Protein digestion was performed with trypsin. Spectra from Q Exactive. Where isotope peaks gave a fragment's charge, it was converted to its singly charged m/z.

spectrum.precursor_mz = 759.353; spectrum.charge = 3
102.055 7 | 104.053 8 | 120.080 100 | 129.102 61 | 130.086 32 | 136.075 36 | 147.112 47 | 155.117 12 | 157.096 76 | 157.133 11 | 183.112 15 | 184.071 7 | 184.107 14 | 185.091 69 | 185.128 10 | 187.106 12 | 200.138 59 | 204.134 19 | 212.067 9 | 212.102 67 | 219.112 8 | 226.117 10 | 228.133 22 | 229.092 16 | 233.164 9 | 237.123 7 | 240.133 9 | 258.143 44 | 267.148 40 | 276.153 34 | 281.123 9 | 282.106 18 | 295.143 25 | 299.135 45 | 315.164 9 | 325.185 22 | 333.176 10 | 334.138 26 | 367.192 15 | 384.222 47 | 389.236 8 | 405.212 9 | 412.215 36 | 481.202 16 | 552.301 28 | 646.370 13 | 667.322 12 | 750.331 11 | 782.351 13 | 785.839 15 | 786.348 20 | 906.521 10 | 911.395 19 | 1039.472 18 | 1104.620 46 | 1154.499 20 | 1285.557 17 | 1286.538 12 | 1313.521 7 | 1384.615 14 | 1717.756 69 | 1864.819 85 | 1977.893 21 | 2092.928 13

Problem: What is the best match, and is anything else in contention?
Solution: SPNIFFADVMDKEDDYLEK (secure)

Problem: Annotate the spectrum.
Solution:
102.055  immonium E
104.053  immonium M
120.080  immonium F
129.102  y1-H2O
130.086  y1-NH3
136.075  immonium Y
147.112  y1
157.096  a2
184.107  int. PN-CO
185.091  b2
200.138  int. NI-CO
212.102  int. PN
219.112  int. FA
228.133  int. NI
258.143  y2-H2O
267.148  int. FF-CO
276.153  y2
281.123  b3-H2O
282.106  b3-NH3
295.143  int. FF
299.135  b3
325.185  int. PNI
334.138  int. FAD
384.222  a4
389.236  y3
412.215  b4
481.202  int. FFAD
552.301  y4
667.322  y5
750.331  y12²⁺
782.351  y6
785.839  y13²⁺
911.395  y7
1039.472  y8
1154.499  y9
1285.557  y10
1384.615  y11
1717.756  y14
1864.819  y15
1977.893  y16

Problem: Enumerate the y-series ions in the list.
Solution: y1, y2, y3, y4, y5, y6, y7, y8, y9, y10, y11, y12, y13, y14, y15 and y16.

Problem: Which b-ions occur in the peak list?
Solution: b2, b3 and b4.

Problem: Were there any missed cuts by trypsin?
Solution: 1 found, after K12.

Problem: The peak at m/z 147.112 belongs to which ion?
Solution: m/z 147.112 is y1: the last residue (K), charge 1+.